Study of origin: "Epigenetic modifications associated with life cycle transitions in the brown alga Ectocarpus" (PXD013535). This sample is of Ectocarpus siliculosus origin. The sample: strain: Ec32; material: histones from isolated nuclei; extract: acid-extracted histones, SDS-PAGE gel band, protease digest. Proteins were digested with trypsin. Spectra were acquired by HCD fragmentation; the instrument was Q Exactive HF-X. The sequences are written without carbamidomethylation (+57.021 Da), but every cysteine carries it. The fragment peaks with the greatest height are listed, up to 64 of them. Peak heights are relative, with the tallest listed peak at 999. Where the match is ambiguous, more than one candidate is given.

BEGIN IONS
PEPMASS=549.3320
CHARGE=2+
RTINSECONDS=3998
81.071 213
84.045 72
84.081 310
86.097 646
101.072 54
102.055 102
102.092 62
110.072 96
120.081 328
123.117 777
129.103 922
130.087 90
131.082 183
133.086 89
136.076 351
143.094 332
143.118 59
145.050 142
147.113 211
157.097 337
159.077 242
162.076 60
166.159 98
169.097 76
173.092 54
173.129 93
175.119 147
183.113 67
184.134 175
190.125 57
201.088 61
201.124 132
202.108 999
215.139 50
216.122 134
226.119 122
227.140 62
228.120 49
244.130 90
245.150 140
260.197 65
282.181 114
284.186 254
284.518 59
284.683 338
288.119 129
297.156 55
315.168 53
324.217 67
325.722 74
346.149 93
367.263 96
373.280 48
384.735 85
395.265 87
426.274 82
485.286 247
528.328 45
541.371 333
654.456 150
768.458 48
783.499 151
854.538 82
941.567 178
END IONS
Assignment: GVSAQ(+0.98)LPALLK (99%)
Modifications: deamidation on Q5
Molecular formula: C50H88N12O15
Mass error: +0.2 ppm
Matched intensity: 37%
Organism: Ectocarpus siliculosus
Measured neutral mass: 1096.649 Da
Order not fixed by the main ion series: G1-V2, P7-A8
Fragment matches: a2 129.103, imm. L/I 86.097, b2 157.097, y5 541.371, imm. K-NH3 84.081, y1 147.113, y9 941.567, y7 783.499, y6 654.456, internal SAQ(+0.98) 288.119, b3-H2O 226.119, internal LPA 282.181, b3 244.130, y1-NH3 130.087, internal LPAL 395.265, y8 854.538, y2 260.197, b4-H2O 297.156, b4 315.168, y3 373.280